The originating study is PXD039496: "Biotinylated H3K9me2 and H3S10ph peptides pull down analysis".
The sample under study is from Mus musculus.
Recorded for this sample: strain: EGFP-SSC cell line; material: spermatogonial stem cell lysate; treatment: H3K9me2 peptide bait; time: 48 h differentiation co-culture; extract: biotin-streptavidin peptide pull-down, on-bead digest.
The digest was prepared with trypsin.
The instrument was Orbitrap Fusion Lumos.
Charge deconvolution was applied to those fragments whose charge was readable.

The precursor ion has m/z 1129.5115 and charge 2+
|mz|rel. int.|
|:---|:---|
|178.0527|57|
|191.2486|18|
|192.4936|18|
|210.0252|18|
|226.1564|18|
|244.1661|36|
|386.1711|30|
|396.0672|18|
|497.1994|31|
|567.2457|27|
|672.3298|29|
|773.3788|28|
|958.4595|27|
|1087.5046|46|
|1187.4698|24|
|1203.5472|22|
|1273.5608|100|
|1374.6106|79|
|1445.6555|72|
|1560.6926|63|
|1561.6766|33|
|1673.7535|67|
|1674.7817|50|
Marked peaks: 244.17: y2 +PK; 672.33: y6; 773.38: y7 +T; 958.46: y9 +AN; 1087.50: y10 +E; 1273.56: y12 +GE; 1374.61: y13 +T; 1445.66: y14 +A; 1560.69: y15 +D; 1673.75: y16 +L; 226.16: y2-H2O; 567.25: b7-H2O
Matches:
1. AQGGDGVLDATGEEANTNAENPK - 90%
Elemental formula: C90H144N28O40 | Theoretical neutral mass: 2257.0095 Da | Bond coverage: 10 of 22 | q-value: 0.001 | From protein: Putative ATP-dependent RNA helicase DHX57 (Dhx57, Q6P5D3) | Protein positions: 1191-1213 | Protein's organism: Mus musculus | Order not fixed by the main ion series: A1-V7, G12-E13, A15-N16, N18-N21, P22-K23